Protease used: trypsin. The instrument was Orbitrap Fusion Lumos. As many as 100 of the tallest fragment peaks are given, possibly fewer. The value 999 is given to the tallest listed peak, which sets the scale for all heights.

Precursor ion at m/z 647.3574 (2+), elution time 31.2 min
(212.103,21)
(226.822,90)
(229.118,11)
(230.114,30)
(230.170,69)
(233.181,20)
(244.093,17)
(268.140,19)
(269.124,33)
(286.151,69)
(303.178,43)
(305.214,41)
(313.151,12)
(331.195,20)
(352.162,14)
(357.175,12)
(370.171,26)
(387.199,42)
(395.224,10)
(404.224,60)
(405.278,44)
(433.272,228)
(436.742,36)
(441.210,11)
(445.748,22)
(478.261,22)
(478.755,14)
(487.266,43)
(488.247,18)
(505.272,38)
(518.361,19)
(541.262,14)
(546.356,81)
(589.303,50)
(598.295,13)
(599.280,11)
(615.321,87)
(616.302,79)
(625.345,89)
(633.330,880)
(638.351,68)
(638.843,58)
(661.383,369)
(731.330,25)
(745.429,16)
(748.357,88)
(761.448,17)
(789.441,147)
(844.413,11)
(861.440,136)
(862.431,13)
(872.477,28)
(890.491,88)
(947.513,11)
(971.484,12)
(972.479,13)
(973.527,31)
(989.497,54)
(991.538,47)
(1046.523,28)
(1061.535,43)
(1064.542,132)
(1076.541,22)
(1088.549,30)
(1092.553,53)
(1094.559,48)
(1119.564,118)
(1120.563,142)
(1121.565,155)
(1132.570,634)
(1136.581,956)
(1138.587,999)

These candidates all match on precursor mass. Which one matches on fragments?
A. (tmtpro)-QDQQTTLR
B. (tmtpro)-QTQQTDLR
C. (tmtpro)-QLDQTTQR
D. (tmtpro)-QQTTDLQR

Select C ((tmtpro)-QLDQTTQR).

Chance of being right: 99%
Peaks accounted for:
mz,ion
212.103,internal-QT-H2O
229.118,internal-LD
230.114,internal-QT
244.093,internal-DQ
286.151,y2-NH3
303.178,y2
305.214,tag ion
357.175,internal-LDQ
387.199,y3-NH3
404.224,y3
405.278,a1
433.272,b1
487.266,y4-H2O
488.247,y4-NH3
505.272,y4
518.361,a2
546.356,b2
615.321,y5-H2O
616.302,y5-NH3
633.330,y5
638.351,precursor-H2O++
638.843,precursor-NH3++
661.383,b3
731.330,y6-NH3
748.357,y6
761.448,a4
789.441,b4
844.413,y7-NH3
861.440,y7
872.477,b5-H2O
890.491,b5
973.527,b6-H2O
991.538,b6